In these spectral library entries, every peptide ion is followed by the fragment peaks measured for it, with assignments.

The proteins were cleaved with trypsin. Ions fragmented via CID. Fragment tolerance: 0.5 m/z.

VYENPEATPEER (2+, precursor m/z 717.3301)
928.38(100) = y8
530.20(78) = y4
929.38(46) = y8 iso1
708.55(40) = precursor-H2O^2+
631.22(38) = y5
1042.42(26) = y9
506.27(24) = b4
904.34(24) = b8
699.47(22)
695.37(22)
674.06(19)
700.33(18)
702.32(17) = y6
803.28(17) = b7
464.88(17) = y8^2+
531.18(16) = y4 iso1
586.31(16) = y10^2+ or b5-NH3
1171.58(15) = y10
887.34(14) = b8-NH3
667.89(13) = y11^2+
263.06(12) = b2
905.43(12) = b8 iso1
1043.47(11) = y9 iso1
886.39(11) = b8-H2O
632.39(11) = y5 iso1
1172.55(10) = y10 iso1
786.43(9)
235.17(9) = a2
521.77(8) = y9^2+
407.21(8) = y7-H2O^2+
701.34(8)
392.09(7) = b3
507.27(7) = b4 iso1
930.46(6)
804.28(6) = b7 iso1
505.46(6)
568.29(5)
910.43(5) = y8-H2O
536.26(5)
571.30(5)
Posterior probability: 0.99

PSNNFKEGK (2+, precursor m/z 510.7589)
501.87(100) = precursor-H2O^2+
492.35(28)
493.15(20)
467.18(14)
817.28(12) = b7
892.43(10)
923.51(9) = y8
462.19(9) = y8^2+
502.77(8)
204.08(8) = y2
481.01(8)
446.48(8)
799.38(7) = b7-H2O
453.10(7)
479.38(7)
608.21(6) = y5
836.46(6) = y7
818.33(6)
722.41(5) = y6
315.04(5) = y3-H2O
924.45(5) = y8 iso1
461.25(5) = y4
333.08(5) = y3
819.33(5)
800.33(5)
462.87(4)
472.16(4)
413.14(4) = b4
837.35(4) = y7 iso1
590.14(4)
493.95(4)
688.35(4) = b6
484.91(3)
906.38(3) = y8-NH3
418.92(3) = y7^2+
723.35(3) = y6 iso1
483.03(3)
933.58(3)
448.08(3)
395.00(3) = b4-H2O
Posterior probability: 0.99

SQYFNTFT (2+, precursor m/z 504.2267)
495.18(100) = precursor-H2O^2+
486.34(18)
774.33(11) = y6-H2O
888.41(7) = b7
487.15(6)
216.07(6) = b2
482.03(5) = y4
640.08(5) = b5
378.95(4) = b3
741.21(4) = b6
526.19(3) = b4
444.73(3)
435.76(3)
792.39(3) = y6
350.16(2) = y3-H2O
469.02(2)
871.26(2) = b7-NH3
611.31(2) = y5-H2O
459.82(2)
368.16(2)
421.54(2)
441.92(2)
582.05(2)
389.27(2)
476.17(2)
870.31(2)
276.28(2)
723.25(2)
438.56(1)
480.84(1)
416.12(1)
629.32(1)
388.11(1)
556.77(1)
681.11(1)
464.52(1)
249.01(1)
281.94(1)
458.96(1)
244.06(1)
Posterior probability: 0.99

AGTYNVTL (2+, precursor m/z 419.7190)
401.39(100)
410.60(100) = precursor-H2O^2+
707.35(93) = b7
572.02(74)
407.83(70)
606.27(67) = b6
545.51(66)
507.20(64) = b5
514.92(64)
251.04(60)
402.21(56)
411.35(53)
332.22(51) = y3
233.13(48) = y2
398.85(40)
405.28(38)
689.44(33)
392.93(33)
267.07(32)
578.29(23) = a6
369.25(23)
468.32(23)
588.29(22) = b6-H2O
577.34(20)
354.16(20)
572.93(19)
356.24(19)
708.49(19) = b7 iso1
506.44(19)
567.11(18)
132.08(17) = y1
375.31(17)
690.59(17)
720.46(17)
597.32(17)
469.42(17)
360.72(16)
433.25(16)
544.26(16)
397.40(16)
Posterior probability: 0.98

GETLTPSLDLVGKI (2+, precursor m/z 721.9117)
941.60(100) = y9
620.20(39) = y12-H2O^2+
1042.64(35) = y10
712.83(24) = precursor-H2O^2+
502.24(20) = b5
1126.55(20) = b11
484.23(17) = b5-H2O
703.83(17)
620.92(17)
647.43(16) = b13-H2O^2+
1108.58(13) = b11-H2O
810.47(11)
317.20(9) = y3
628.95(8) = y12^2+
975.54(8)
709.64(7)
822.72(6)
924.81(6)
974.93(6)
466.20(6)
942.66(6) = y9 iso1
614.48(6)
1027.56(6) = b10
655.71(5)
1155.74(5) = y11
686.63(5)
288.09(5) = b3
773.14(5)
383.10(5) = b4-H2O
914.56(5) = b9
474.13(4)
913.67(4)
573.39(4)
704.50(4)
644.49(4) = y6
529.39(4) = y5
416.26(4) = y4
896.27(4)
270.04(4) = b3-H2O
940.69(4)
Posterior probability: 0.99